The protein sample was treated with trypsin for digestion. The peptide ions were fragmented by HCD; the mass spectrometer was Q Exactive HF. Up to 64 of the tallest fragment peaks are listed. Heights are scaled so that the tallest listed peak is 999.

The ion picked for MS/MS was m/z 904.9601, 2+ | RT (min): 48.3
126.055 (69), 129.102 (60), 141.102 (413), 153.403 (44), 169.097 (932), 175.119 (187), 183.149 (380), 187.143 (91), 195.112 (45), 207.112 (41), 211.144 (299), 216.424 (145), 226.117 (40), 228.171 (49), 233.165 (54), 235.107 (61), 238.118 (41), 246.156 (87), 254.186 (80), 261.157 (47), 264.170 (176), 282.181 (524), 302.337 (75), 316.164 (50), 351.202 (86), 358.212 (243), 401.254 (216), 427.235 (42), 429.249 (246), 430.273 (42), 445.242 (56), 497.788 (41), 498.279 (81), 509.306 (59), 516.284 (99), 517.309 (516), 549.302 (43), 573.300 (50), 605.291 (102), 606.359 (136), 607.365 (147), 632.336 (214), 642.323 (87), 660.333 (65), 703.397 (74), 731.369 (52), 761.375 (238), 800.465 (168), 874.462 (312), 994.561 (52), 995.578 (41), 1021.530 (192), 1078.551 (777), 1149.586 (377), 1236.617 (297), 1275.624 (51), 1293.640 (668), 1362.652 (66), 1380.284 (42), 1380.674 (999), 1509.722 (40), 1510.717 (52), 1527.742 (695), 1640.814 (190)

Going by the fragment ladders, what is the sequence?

Precursor m/z 904.9601 at 2+ works out to 1807.906 Da neutral mass.

y ladder, starting at 19.018 for water plus a proton, read from the C-terminus:
y1 175.119: +156.101 = R
y2 246.156: +71.037 = A
y4 430.273: +184.117 = maybe A + L/I; order not shown
y5 517.309: +87.036 = S
y6 632.336: +115.027 = D
y7 761.375: +129.039 = E
y8 874.462: +113.087 = L/I
y9 1021.530: +147.068 = F
y10 1078.551: +57.021 = G
y11 1149.586: +71.035 = A
y12 1236.617: +87.031 = S
y13 1293.640: +57.023 = G
y14 1380.674: +87.034 = S
y15 1527.742: +147.068 = F
y16 1640.814: +113.072 = L/I
From the last y ion to the intact peptide (MH+): 168.10 = maybe A + P; order not shown

b ions read from the N-terminal end; the starting point is a proton (1.007):
b2 169.097: +168.090 = maybe A + P; order not shown
b3 282.181: +113.084 = L/I
b4 429.249: +147.068 = F
b5 516.284: +87.035 = S
b6 573.300: +57.016 = G
b7 660.333: +87.033 = S
b8 731.369: +71.036 = A

Partial sequence: (168.090 Da)LFSGSAGFLEDS(184.117 Da)AR. Mass does not tell L from I, so L stands for either.

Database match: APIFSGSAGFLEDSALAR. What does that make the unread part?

168.090 = AP (calculated 168.090)
184.117 = AL (calculated 184.121)
The whole peptide comes to 1807.910 Da, against 1807.906 measured.

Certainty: high
Fragment annotation: 141.102 [a2], 169.097 [b2], 175.119 [y1], 183.149 [internal PI-28], 207.112 [internal FS-28], 211.144 [internal PI], 233.165 [internal IF-28], 235.107 [internal FS], 246.156 [y2], 254.186 [a3], 261.157 [internal IF], 264.170 [b3-18], 282.181 [b3], 358.212 [internal PIF], 401.254 [a4], 429.249 [b4], 430.273 [y4], 445.242 [internal PIFS], 516.284 [b5], 517.309 [y5], 573.300 [b6], 632.336 [y6], 642.323 [b7-18], 660.333 [b7], 731.369 [b8], 761.375 [y7], 874.462 [y8], 1021.530 [y9], 1078.551 [y10], 1149.586 [y11], 1236.617 [y12], 1275.624 [y13-18], 1293.640 [y13], 1362.652 [y14-18], 1380.674 [y14], 1509.722 [y15-18], 1510.717 [y15-17], 1527.742 [y15], 1640.814 [y16]